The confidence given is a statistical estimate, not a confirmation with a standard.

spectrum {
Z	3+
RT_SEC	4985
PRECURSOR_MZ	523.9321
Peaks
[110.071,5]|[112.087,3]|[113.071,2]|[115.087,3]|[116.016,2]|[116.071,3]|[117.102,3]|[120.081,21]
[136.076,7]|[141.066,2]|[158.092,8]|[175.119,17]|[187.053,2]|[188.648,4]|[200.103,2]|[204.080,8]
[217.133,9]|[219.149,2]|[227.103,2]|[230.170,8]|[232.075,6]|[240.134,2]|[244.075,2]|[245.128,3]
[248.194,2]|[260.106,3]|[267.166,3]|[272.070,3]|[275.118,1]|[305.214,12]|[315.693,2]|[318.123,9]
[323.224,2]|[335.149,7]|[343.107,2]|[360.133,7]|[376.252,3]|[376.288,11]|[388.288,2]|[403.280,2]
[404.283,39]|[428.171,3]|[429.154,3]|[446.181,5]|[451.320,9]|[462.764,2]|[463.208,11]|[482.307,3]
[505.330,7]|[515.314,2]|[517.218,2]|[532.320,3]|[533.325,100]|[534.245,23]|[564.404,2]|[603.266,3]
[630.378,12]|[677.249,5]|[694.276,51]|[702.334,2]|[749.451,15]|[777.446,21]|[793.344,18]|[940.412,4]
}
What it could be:
* (tmtpro)-VEPFVC(cam)AQC(cam)R (confident, 99%)
Mods: a TMTpro tag on the N-terminus, carbamidomethylation on C6 and carbamidomethylation on C9
Elemental formula: C61[13C]7H109N17[15N]2O19S2
Calculated mass: 1568.7764 Da
Error: -1.2 ppm
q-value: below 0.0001
Protein: Transcriptional repressor p66-beta (GATAD2B, Q8WXI9)
Location: 415-424
Species: Homo sapiens
Precursor neutral mass: 1568.774 Da
Order not shown by the fragments: none
Ions assigned:
112.087,Imm-R-17
120.081,Imm-F
158.092,y1-17
175.119,y1
200.103,int. AQ
204.080,int. C(cam)A-28
217.133,int. PF-28
227.103,int. EP
232.075,int. C(cam)A
245.128,int. PF
260.106,int. VC(cam)
305.214,tag ion
318.123,y2-17
335.149,y2
360.133,int. C(cam)AQ
376.288,a1
404.283,b1
446.181,y3-17
463.208,y3
505.330,a2
515.314,b2-18
517.218,y4-17
533.325,b2
534.245,y4
630.378,b3
677.249,y5-17
694.276,y5
749.451,a4
777.446,b4
793.344,y6
940.412,y7

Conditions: The sample derives from Homo sapiens. Enzyme: trypsin. Fragment spectra were generated by HCD and measured on Orbitrap Exploris 480.